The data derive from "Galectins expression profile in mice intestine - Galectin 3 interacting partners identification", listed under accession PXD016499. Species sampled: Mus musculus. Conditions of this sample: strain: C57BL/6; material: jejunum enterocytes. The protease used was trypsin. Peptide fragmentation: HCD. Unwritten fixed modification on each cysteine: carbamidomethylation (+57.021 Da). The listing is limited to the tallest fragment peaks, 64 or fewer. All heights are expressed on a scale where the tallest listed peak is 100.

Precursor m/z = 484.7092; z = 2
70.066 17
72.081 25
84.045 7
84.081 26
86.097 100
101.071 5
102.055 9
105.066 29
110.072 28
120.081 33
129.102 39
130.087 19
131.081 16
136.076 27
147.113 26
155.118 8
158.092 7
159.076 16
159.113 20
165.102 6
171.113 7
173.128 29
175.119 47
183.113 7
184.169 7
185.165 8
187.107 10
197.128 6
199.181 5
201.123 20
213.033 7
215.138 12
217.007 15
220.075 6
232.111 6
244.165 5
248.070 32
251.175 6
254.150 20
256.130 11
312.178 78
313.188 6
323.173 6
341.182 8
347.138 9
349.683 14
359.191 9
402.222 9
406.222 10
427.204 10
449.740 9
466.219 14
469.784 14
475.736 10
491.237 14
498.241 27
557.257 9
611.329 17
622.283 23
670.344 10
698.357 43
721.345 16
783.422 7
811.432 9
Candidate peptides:
* SCVMMQGR	almost certain, 98%
Formula: C36H65N13O12S3; Mass error: +0.1 ppm; Source protein: Purine nucleoside phosphorylase (Pnp2, Q9D8C9); Precursor neutral mass: 967.404 Da; Residues the ladder does not order: S1-C2, M5-G7
Peak assignments: 175.119 -> y1; 491.237 -> y4; 622.283 -> y5; 721.345 -> y6; 248.070 -> b2; 347.138 -> b3; 158.092 -> y1-17; 220.075 -> a2; 72.081 -> Imm-V; 84.045 -> Imm-Q-17; 101.071 -> Imm-Q